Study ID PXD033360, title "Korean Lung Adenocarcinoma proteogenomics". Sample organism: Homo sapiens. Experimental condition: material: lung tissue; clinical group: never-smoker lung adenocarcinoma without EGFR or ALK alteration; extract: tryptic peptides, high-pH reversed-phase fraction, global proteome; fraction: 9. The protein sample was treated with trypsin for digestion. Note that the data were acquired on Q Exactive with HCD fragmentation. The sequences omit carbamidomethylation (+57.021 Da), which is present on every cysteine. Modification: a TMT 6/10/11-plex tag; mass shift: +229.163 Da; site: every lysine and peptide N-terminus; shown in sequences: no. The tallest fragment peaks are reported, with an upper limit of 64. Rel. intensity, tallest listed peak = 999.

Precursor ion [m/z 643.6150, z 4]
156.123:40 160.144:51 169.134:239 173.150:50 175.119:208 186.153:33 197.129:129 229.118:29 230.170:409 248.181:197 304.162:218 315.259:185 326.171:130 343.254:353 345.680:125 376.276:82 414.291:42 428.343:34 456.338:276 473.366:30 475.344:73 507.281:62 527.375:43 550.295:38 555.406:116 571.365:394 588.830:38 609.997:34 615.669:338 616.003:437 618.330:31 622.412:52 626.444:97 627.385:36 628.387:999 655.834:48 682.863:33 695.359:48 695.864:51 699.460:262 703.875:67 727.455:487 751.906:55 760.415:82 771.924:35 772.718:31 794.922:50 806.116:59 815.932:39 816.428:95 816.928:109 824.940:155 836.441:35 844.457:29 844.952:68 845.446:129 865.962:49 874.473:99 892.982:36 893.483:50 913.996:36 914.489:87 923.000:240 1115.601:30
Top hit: IIDGVPVEITEKETREER - secure
Mods: only the fixed ones | Formula: C106[13C]8H193N27[15N]2O37 | Monoisotopic mass: 2570.4321 Da | Mass error: -0.5 ppm | Taxon: Homo sapiens
Annotated peaks: 175.119: y1 | 304.162: y2 | 345.680: y5++ | 588.830: y7++ | 703.875: y9++ | 760.415: y10++ | 507.281: y10+++ | 824.940: y11++ | 550.295: y11+++ | 874.473: y12++ | 923.000: y13++ | 615.669: y13+++ | 343.254: b1 | 456.338: b2 | 571.365: b3 | 628.387: b4 | 727.455: b5 | 695.359: y9-NH3++ | 751.906: y10-NH3++ | 815.932: y11-H2O++ | 816.428: y11-NH3++ | 865.962: y12-NH3++ | 913.996: y13-H2O++ | 914.489: y13-NH3++ | 315.259: a1 | 428.343: a2 | 699.460: a5 | 169.134: VP-CO internal | 197.129: VP internal | 229.118: ID internal | 326.171: PVE internal | 230.170: intact tag | 616.003: y13+++ M+1 | 695.864: y9-NH3++ M+1 | 816.928: y11-NH3++ M+1